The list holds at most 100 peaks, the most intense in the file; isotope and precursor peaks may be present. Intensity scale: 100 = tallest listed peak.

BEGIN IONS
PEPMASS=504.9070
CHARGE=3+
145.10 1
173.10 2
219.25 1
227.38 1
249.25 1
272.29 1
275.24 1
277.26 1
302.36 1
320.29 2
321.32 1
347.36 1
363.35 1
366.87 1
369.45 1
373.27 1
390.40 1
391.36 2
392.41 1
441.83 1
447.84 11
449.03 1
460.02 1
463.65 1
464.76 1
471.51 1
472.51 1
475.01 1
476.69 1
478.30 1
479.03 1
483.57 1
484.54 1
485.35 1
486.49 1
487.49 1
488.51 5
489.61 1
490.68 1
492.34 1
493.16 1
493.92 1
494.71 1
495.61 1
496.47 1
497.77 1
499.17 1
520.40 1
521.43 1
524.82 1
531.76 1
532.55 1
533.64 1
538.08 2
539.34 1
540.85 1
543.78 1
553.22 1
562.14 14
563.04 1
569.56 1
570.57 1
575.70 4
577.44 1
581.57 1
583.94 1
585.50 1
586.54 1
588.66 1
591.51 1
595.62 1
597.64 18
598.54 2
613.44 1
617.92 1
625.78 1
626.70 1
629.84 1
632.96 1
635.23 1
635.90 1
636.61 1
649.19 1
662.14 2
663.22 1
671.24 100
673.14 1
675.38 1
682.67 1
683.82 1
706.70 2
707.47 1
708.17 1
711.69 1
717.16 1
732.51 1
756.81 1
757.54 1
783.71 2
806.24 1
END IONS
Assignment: TAFAFGWFHTGDR
Posterior probability: 0.99
Other contenders: nothing close
Mods: none
Chemical formula: C72H93N19O18
Calculated mass: 1511.6946 Da
Matched intensity: 78%
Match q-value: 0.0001
Assigned peaks:
488.51	y8 2+
562.14	y9 2+ +F
597.64	y10 2+ +A
671.24	y11 2+ +F
447.84	y11 3+
706.70	y12 2+ +A
173.10	b2 +TA
538.08	b5 +FAF

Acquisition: organism=Selaginella moellendorffii. Experimental condition: run type: fraction series; material: green tissue; extract: native protein extract, size exclusion chromatography; fraction: SEC fraction 26. Digestion was done with trypsin. MS instrument: Orbitrap Fusion Lumos. The fragment scans are low resolution (about ±0.5 m/z).